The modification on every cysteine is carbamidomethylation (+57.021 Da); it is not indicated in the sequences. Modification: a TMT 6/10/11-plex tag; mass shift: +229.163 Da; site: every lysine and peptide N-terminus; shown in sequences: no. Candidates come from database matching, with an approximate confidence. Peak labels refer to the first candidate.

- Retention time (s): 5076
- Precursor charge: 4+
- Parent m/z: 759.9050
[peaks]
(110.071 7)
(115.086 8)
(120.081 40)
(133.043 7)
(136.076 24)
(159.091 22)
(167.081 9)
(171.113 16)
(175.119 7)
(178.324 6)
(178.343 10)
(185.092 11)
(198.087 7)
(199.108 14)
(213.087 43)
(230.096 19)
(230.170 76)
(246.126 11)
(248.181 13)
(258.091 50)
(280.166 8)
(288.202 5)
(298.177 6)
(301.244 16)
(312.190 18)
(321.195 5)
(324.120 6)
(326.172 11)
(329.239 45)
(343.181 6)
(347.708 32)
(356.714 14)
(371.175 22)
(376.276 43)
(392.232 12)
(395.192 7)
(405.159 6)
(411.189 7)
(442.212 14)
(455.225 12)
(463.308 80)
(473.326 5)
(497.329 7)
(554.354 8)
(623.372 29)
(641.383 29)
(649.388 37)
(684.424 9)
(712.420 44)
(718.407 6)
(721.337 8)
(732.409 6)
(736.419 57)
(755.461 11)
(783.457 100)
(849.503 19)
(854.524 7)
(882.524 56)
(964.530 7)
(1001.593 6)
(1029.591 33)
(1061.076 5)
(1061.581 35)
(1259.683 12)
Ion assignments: 120.081 is imm. F; 133.043 is imm. C(cam); 136.076 is imm. Y; 159.091 is imm. W; 171.113 is int. AV; 185.092 is int. PD-CO; 199.108 is int. PT; 213.087 is int. PD; 230.096 is int. PC-CO; 230.170 is whole tag; 258.091 is int. PC; 301.244 is a1; 326.172 is int. PDI; 329.239 is b1; 371.175 is int. PCI; 376.276 is y1; 405.159 is int. FPC; 411.189 is int. PTPD; 442.212 is int. PCIA; 455.225 is int. PAGSAA; 463.308 is y2; 497.329 is b3; 554.354 is b4; 623.372 is b5-H2O; 641.383 is b5; 649.388 is y3; 684.424 is a6; 712.420 is b6; 718.407 is y4-H2O; 736.419 is y4; 755.461 is a7; 783.457 is b7; 849.503 is y5; 854.524 is a8; 882.524 is b8; 964.530 is y6; 1001.593 is a9; 1029.591 is b9; 1061.581 is y7; 1259.683 is y9
Likeliest peptide: VPAGSAAVFPCIASGYPTPDISWSK (confidence 99%)
Source protein: Basement membrane-specific heparan sulfate proteoglycan core protein (HSPG2, P98160)
Protein positions: 3586-3610
Neutral mass: 3035.591 Da
Order not shown by the fragments: P2-A3, P10-Y16, P17-T18

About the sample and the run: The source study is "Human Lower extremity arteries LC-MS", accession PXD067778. The sample is from Homo sapiens. Sample conditions: material: lower extremity artery. Protein digestion was performed with trypsin. Tandem mass spectra were obtained on TripleTOF 5600 by means of HCD fragmentation.